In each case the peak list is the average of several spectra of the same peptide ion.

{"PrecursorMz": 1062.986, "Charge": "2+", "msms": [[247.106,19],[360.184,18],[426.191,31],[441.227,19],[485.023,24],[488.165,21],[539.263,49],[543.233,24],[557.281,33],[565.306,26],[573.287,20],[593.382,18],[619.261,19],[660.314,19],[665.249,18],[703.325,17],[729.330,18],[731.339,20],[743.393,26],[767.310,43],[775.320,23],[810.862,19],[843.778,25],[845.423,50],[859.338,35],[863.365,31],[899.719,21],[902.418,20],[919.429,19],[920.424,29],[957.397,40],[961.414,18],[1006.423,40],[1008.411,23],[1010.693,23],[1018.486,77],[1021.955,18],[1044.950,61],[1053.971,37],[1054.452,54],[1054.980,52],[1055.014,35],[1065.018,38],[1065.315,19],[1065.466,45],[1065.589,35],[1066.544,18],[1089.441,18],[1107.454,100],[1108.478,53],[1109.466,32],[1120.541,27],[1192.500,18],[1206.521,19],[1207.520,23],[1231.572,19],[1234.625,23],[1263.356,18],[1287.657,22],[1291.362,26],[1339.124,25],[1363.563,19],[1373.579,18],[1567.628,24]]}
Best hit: LVTGSDSSTAVTFGC(cam)NSWVH (prob. 90%)
Elemental formula: C91H137N25O32S
Calculated monoisotopic mass: 2123.9582 Da
Order taken from the database: L1-D6, S8-A10, G14-S17, W18-H20
Identified fragments: 441.227 is y3, 573.287 is b6, 660.314 is b7, 729.330 is b8-H2O, 859.338 is y7, 919.429 is b10, 1006.423 is y8, 1018.486 is b11, 1053.971 is p-H2O^2, 1054.452 is p-NH3^2, 1089.441 is y9-H2O, 1107.454 is y9, 1206.521 is y10, 1207.520 is y10+i

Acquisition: Sample organism: Zea mays. Ions fragmented via CID.